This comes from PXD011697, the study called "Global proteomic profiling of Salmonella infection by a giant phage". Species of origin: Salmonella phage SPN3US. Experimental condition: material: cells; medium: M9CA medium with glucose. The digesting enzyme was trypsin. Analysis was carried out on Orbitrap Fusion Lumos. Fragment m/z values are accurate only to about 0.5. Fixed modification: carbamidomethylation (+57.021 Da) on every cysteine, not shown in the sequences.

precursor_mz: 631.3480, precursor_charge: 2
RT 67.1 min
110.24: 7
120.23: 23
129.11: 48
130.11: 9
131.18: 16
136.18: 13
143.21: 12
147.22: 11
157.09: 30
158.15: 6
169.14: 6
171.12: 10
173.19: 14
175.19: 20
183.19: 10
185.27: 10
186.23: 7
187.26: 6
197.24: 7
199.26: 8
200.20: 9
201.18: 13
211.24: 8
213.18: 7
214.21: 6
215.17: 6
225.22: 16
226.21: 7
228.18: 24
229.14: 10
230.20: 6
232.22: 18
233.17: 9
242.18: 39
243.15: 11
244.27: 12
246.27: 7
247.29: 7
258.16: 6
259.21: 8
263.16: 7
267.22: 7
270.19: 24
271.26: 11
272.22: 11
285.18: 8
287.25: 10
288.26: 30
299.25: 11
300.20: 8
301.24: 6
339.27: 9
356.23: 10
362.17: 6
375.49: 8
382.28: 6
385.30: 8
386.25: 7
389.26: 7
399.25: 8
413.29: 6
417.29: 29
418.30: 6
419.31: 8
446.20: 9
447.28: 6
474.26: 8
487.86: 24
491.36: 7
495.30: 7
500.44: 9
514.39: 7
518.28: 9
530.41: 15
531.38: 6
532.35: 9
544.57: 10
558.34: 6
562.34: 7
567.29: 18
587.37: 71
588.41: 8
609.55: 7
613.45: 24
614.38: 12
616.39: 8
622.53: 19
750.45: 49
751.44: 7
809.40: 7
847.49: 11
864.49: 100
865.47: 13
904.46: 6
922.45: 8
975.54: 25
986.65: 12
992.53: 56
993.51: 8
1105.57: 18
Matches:
1) GVLQNYGIELR [99%]
Modifications: none
Chemical formula: C56H92N16O17
Intensity explained: 48%
Residues whose order the peaks leave open: G1-V2
Annotated peaks: 175.19: y1, 288.26: y2, 417.29: y3, 530.41: y4, 587.37: y5, 750.45: y6, 864.49: y7, 992.53: y8, 1105.57: y9, 157.09: b2, 270.19: b3, 399.25: y3-H2O, 847.49: y7-NH3, 975.54: y8-NH3, 495.30: b5-NH3, 129.11: a2, 242.18: a3, 622.53: precursor-H2O^2+, 136.18: immonium Y, 418.30: y3 isotope, 531.38: y4 isotope, 588.41: y5 isotope, 751.44: y6 isotope, 865.47: y7 isotope, 993.51: y8 isotope